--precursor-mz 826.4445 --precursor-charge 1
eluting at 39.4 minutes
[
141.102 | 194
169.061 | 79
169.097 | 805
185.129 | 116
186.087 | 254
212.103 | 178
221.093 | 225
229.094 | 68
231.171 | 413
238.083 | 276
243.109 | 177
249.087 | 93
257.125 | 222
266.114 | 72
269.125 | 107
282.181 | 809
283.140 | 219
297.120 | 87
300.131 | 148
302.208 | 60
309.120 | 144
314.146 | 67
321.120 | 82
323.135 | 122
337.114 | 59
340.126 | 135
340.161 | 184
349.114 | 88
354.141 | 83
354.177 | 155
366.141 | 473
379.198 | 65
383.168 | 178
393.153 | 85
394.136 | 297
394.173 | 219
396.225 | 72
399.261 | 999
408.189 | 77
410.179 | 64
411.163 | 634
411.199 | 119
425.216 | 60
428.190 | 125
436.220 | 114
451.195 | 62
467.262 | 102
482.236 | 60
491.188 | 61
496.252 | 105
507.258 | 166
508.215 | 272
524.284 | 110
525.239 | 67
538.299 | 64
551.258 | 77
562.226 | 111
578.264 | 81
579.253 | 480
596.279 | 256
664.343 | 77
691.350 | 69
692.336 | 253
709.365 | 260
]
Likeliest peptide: GQAGNPALV
Match probability: 0.99
Elemental formula: C35H59N11O12; Precursor mass error: +3.3 ppm; Bonds covered: 7 of 8; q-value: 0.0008; Protein match: Filamin-B (FLNB, O75369); Residues: 2379-2387
What each peak is: 186.087 (b2), 231.171 (y2), 243.109 (internal-AGN), 257.125 (b3), 269.125 (internal-GNP), 282.181 (internal-PAL), 283.140 (internal-NPA), 297.120 (b4-NH3), 302.208 (y3), 314.146 (b4), 340.161 (internal-AGNP), 396.225 (internal-NPAL), 399.261 (y4), 410.179 (b5-H2O), 411.163 (b5-NH3), 428.190 (b5), 508.215 (b6-NH3), 525.239 (b6), 578.264 (b7-H2O), 579.253 (b7-NH3), 596.279 (b7), 691.350 (b8-H2O), 692.336 (b8-NH3), 709.365 (b8)

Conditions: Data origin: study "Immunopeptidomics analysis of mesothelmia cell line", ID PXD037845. Sample origin: Homo sapiens. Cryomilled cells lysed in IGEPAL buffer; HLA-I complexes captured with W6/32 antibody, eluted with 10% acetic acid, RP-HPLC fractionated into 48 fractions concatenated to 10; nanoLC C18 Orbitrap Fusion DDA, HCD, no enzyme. Protease digestion: not performed. Run on Orbitrap Fusion.